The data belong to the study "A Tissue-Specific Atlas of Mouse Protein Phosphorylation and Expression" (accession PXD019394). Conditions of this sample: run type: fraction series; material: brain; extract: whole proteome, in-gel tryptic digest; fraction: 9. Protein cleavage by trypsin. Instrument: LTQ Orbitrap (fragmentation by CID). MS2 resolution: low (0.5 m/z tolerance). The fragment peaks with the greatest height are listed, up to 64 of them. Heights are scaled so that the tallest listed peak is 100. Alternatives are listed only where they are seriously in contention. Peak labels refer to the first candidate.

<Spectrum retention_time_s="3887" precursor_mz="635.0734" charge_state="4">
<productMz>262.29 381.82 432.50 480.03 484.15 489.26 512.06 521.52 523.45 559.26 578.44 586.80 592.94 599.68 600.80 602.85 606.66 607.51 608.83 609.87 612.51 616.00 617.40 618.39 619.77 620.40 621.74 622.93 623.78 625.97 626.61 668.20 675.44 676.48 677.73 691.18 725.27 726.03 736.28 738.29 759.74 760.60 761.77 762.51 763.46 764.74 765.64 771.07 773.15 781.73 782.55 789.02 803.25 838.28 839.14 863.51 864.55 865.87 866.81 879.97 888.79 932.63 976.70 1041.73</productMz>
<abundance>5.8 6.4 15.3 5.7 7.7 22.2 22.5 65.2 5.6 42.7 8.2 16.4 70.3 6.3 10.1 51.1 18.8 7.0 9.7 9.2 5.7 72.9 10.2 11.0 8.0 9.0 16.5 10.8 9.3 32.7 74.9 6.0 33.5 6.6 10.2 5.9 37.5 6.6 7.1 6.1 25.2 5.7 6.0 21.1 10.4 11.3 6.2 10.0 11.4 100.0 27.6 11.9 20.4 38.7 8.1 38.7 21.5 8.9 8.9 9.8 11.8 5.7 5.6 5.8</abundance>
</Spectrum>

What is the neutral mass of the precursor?
2536.264 Da, found by subtracting 1.00728 from the m/z and multiplying the difference by 4.

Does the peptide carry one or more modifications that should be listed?
Yes, it has carbamidomethylation on C10.

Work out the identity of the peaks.
262.29 → y2
489.26 → y4
618.39 → y5
675.44 → y6
762.51 → y7
381.82 → y7++
863.51 → y8
432.50 → y8++
976.70 → y9
932.63 → b8
523.45 → b9++
668.20 → b11++
725.27 → b12++
781.73 → b13++
838.28 → b14++
888.79 → b15++
763.46 → y7 13C
864.55 → y8 13C

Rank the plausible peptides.
IPQSHIQQIC(+57.02)ENILTSGENLSR
Certainty: 99%
Other candidates: -

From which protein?
Glutathione S-transferase LANCL1 (Lancl1, O89112), residues 174 to 195.

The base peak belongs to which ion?
The m/z 781.73 peak is b13++, meaning the first 13 residues (IPQSHIQQICENI), charge 2+.

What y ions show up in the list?
y2, y4, y5, y6, y7, y8 and y9.